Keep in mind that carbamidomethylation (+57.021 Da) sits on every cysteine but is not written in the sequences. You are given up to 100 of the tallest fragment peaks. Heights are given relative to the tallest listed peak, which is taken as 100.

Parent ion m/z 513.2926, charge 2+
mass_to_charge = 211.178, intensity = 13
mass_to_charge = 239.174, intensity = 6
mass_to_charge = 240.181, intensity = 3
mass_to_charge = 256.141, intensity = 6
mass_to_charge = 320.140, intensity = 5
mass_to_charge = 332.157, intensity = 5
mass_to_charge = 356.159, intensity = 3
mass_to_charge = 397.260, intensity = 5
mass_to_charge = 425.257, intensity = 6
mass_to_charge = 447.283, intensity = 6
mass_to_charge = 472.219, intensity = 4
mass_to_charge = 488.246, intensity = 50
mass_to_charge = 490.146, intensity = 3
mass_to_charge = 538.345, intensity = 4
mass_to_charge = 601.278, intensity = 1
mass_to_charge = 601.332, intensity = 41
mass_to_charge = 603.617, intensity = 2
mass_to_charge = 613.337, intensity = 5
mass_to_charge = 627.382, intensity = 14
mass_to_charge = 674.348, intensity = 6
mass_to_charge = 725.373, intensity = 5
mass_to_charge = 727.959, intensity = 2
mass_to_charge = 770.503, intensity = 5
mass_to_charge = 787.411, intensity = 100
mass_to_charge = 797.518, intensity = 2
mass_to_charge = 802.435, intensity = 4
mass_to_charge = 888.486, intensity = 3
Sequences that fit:
  [+26.0157]-LVWIPSER (0.40)
Precursor neutral mass: 1024.571 Da
Matched peaks: 211.178 a2 | 239.174 b2 | 397.260 a3 | 425.257 b3 | 488.246 y4 | 538.345 b4 | 601.332 y5 | 787.411 y6

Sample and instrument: Sample origin: Homo sapiens. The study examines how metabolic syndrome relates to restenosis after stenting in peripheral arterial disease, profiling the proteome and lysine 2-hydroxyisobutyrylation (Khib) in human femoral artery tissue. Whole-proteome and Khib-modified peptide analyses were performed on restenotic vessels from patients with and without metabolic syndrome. The peptides result from digestion with trypsin. Tandem mass spectra were obtained on timsTOF Pro. The peak lists were processed by MaxQuant, which moves fragments of known charge to their 1+ m/z.